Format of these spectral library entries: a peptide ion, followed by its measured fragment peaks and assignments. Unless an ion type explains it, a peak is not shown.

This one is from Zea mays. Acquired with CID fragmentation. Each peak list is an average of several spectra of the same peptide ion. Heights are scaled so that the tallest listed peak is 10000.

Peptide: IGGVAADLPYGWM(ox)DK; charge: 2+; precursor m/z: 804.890
228.129:592 "b3"
285.148:850 "GGVA internal"
286.156:371 "GGVA internal M+1"
299.201:2465 "a4"
327.198:836 "b4"
370.235:1370 "a5"
398.233:1425 "b5"
441.273:540 "a6"
469.266:1128 "b6"
556.298:651 "a7"
566.287:772 "b7-H2O"
584.290:3015 "b7"
595.247:598 "y4"
641.777:257 "y11(2+)"
652.267:1664 "y5"
669.384:1469 "a8"
679.367:729 "b8-H2O"
697.380:3003 "b8"
719.827:492 "y13(2+)"
748.339:450 "y14(2+)"
794.433:302 "b9"
796.378:966 "precursor-NH3(2+)"
815.326:737 "y6"
848.382:1302 "y7-CH4SO"
894.365:439 "y7-H2O"
912.378:10000 "y7"
957.483:390 "b10"
1025.461:2046 "y8"
1140.486:3379 "y9"
1147.509:560 "y10-CH4SO"
1211.521:2607 "y10"
1218.563:342 "y11-CH4SO"
1282.556:2830 "y11"
Probability correct: 85%
Not ruled out: IGGVAADLPYGW(ox)MDK, probability 15%

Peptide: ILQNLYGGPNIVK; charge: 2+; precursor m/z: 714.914
199.178:660 "a2"
355.228:1013 "b3"
424.246:633 "PNIV internal"
441.274:755 "a4"
452.242:897 "b4-NH3"
469.269:2064 "b4"
470.266:772 "b4 M+1"
554.358:1294 "a5"
565.326:795 "b5-NH3"
570.353:1063 "y5"
582.351:2251 "b5"
601.821:1033 "y11(2+)"
627.374:2096 "y6"
684.395:8496 "y7"
706.392:746 "precursor-NH3(2+)"
706.892:786 "precursor-NH3(2+) M+1"
745.415:624 "b6"
847.456:10000 "y8"
960.539:2479 "y9"
1057.555:460 "y10-NH3"
1074.580:4309 "y10"
1185.611:968 "y11-NH3"
1202.637:1653 "y11"
Probability correct: 99%